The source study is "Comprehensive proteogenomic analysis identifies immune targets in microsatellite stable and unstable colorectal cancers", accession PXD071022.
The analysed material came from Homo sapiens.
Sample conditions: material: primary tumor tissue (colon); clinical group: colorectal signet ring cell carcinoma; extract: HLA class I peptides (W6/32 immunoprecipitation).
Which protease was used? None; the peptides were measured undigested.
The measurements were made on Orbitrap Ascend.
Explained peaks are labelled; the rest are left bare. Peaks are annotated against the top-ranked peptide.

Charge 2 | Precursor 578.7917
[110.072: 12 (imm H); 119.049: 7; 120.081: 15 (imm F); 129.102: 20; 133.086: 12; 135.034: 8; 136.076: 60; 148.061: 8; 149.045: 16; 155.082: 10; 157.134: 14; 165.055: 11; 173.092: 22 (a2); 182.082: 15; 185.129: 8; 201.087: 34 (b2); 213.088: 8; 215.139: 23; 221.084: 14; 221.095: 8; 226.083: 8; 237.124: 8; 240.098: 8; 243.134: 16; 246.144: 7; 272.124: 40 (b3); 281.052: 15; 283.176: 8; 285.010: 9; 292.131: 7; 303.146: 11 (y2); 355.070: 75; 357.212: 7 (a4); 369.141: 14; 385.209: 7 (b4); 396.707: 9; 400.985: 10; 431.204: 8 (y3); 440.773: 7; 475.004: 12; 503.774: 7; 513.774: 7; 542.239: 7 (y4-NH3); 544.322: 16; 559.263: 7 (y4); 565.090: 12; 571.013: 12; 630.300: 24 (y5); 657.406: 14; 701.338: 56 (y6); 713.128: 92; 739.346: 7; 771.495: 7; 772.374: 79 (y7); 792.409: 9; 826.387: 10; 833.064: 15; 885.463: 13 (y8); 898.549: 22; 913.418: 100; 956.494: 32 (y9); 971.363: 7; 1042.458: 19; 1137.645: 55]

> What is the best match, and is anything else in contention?
  AEALAAAQQHF [very high, 99%]

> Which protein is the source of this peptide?
Structural maintenance of chromosomes protein 2 (SMC2, O95347), residues 370 to 380.